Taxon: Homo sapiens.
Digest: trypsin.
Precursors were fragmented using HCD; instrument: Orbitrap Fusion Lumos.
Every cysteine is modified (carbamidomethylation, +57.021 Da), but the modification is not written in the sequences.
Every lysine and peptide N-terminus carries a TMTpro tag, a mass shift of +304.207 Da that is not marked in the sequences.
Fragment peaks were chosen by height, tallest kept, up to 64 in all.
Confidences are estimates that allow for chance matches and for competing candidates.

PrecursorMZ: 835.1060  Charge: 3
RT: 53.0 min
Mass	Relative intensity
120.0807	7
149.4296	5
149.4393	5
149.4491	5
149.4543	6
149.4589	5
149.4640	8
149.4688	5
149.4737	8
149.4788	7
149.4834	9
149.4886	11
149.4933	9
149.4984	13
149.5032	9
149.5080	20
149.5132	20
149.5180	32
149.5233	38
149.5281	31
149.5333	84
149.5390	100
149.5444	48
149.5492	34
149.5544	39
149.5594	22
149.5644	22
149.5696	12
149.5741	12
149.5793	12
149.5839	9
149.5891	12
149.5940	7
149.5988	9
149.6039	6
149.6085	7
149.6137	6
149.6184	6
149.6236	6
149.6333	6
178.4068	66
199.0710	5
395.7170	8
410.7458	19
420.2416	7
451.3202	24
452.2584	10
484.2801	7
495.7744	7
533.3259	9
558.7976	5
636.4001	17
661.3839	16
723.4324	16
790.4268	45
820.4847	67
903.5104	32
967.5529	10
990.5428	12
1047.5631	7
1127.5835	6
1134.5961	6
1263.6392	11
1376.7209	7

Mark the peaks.
451.3202 (y1+); 636.4001 (y3+); 723.4324 (y4+); 820.4847 (y5+); 410.7458 (y5++); 967.5529 (y6+); 484.2801 (y6++); 1127.5835 (y7+); 420.2416 (b1+); 533.3259 (b2+); 661.3839 (b3+); 790.4268 (b4+); 903.5104 (b5+); 990.5428 (b6+); 1047.5631 (b7+); 1134.5961 (b8+); 1263.6392 (b9+); 1376.7209 (b10+); 120.0807 (imm. F)

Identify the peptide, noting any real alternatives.
* DLQEISGSELCFPSGQK [confident]

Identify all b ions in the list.
b1, b2, b3, b4, b5, b6, b7, b8, b9 and b10.

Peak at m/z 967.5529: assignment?
m/z 967.5529 corresponds to y6+, i.e. the last 6 residues (FPSGQK), charge 1+.

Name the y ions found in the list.
y1, y3, y4, y5, y6 and y7.